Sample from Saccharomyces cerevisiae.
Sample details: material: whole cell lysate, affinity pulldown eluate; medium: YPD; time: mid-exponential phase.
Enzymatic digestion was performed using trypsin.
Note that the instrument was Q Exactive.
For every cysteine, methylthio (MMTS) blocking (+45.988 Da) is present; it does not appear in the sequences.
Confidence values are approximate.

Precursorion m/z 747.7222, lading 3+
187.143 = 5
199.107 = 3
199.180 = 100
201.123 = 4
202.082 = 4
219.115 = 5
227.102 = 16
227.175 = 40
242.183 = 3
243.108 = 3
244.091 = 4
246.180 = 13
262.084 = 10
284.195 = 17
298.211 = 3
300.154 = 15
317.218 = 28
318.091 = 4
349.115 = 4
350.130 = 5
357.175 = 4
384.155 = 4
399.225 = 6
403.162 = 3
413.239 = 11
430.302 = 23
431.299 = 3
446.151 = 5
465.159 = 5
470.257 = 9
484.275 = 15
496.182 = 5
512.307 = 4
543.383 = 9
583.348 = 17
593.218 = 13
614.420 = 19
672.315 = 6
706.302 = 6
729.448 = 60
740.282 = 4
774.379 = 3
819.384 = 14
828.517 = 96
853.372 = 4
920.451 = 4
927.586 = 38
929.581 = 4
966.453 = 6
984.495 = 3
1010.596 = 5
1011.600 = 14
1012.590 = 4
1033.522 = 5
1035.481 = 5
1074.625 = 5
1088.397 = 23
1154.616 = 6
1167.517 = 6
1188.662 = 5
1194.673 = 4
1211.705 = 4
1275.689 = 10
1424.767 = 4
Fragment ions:
* 246.180 = y2
* 317.218 = y3
* 430.302 = y4
* 543.383 = y5
* 614.420 = y6
* 729.448 = y7
* 828.517 = y8
* 927.586 = y9
* 1074.625 = y10
* 1188.662 = y11
* 1275.689 = y12
* 227.175 = b2
* 284.195 = b3
* 470.257 = b5
* 672.315 = b7
* 819.384 = b8
* 966.453 = b9
* 1167.517 = b11
* 1035.481 = b10-H2O
* 199.180 = a2
* 202.082 = int. SN
* 244.091 = int. GAD
* 262.084 = int. NM[Oxidation]
* 298.211 = int. ALL
* 300.154 = int. DAL
* 318.091 = int. DSD
* 349.115 = int. SNM[Oxidation]
* 350.130 = int. SDF
* 357.175 = int. IGAD
* 399.225 = int. VDAL
* 413.239 = int. DALL
* 465.159 = int. DSDF
* 496.182 = int. FSNM[Oxidation]
Proposed peptide: IIGADSDFFSNM[Oxidation]VVDALLAVK [secure]
Error: +2.2 ppm
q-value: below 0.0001
Neutral mass: 2240.145 Da